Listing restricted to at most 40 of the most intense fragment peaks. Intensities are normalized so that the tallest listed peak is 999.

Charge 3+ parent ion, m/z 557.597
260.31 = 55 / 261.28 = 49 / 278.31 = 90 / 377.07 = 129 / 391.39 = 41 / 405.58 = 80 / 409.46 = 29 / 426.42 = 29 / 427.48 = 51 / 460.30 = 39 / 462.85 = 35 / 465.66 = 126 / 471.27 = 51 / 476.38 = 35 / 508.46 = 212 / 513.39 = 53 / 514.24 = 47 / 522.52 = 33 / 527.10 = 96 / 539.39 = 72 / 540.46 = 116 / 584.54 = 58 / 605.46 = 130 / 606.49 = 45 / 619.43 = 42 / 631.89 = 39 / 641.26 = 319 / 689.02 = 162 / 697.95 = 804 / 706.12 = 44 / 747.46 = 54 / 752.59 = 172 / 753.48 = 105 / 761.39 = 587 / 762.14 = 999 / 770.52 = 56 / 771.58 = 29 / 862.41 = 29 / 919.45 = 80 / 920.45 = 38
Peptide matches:
- HLPQEFGDQDILQM (tentative, 50%)
- HLPQEFGDQDLLQM (tentative, 50%)
I/L variants: identical fragment masses.
What each peak is, assuming the first:
278.31  y2
391.39  y3
619.43  y5
747.46  y6
862.41  y7
919.45  y8
476.38  b4
605.46  b5
752.59  b6
377.07  b6^2+
405.58  b7^2+
462.85  b8^2+
527.10  b9^2+
584.54  b10^2+
641.26  b11^2+
761.39  b13^2+
260.31  y2-H2O
606.49  b5 M+1
753.48  b6 M+1
920.45  y8 M+1

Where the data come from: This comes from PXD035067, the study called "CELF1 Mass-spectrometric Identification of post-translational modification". Sample source (organism): Homo sapiens. Recorded for this sample: strain: MCF-10A; material: cells, GFP-CELF1 immunoprecipitate gel band; genotype: overexpression of GFP-tagged wild-type CELF1; extract: chymotrypsin digest. Digestion protease: chymotrypsin. Acquisition: CID on Orbitrap Fusion Lumos. MS2 resolution: low (0.5 m/z tolerance).